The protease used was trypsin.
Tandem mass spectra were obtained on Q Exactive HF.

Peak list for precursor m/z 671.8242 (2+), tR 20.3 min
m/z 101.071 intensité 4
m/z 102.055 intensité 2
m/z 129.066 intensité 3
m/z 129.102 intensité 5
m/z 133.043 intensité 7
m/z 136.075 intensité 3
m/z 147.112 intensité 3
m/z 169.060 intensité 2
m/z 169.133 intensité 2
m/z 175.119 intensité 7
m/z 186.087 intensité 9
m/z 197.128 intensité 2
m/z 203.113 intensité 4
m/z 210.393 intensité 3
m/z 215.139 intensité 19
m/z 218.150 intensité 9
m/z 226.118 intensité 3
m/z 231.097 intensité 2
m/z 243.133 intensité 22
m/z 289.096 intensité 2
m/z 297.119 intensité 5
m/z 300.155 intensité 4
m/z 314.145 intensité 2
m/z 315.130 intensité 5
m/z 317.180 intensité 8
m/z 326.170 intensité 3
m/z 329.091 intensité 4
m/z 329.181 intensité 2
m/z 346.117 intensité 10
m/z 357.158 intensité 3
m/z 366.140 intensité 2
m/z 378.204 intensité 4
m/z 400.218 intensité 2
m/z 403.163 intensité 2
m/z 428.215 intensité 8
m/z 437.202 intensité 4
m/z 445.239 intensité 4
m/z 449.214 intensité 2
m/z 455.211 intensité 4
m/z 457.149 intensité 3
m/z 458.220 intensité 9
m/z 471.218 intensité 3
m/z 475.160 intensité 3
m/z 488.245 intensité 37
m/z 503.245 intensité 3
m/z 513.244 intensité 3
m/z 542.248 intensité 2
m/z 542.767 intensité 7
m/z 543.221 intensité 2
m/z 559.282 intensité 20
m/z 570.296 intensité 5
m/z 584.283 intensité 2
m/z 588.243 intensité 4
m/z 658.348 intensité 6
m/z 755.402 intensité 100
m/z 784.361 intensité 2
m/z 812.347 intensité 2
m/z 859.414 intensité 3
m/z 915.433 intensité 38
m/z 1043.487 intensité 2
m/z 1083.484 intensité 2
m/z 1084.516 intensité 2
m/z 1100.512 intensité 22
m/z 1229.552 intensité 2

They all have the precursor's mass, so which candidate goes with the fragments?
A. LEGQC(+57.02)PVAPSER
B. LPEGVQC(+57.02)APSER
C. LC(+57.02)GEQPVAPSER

A; LEGQC(+57.02)PVAPSER. b and y ions matched in the spectrum: 16 for A, 5 for B and 9 for C.

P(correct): 99%
Fragment matches:
ion	m/z
immonium Q	101.071
immonium E	102.055
immonium C(cam)	133.043
internal PV-CO	169.133
y1	175.119
internal GQ	186.087
internal PV	197.128
a2	215.139
b2	243.133
internal QC(+57.02)	289.096
internal EGQ-H2O	297.119
b3	300.155
internal EGQ	315.130
internal GQC(+57.02)	346.117
internal C(+57.02)PV	357.158
y7²⁺	378.204
a4	400.218
b4	428.215
y8-H2O²⁺	449.214
y8²⁺	458.220
y4-NH3	471.218
internal EGQC(+57.02)	475.160
y4	488.245
y9-H2O²⁺	513.244
y5	559.282
b5	588.243
y6	658.348
y7	755.402
b7	784.361
y8	915.433
y9	1043.487
y10-NH3	1083.484
y10	1100.512
y11	1229.552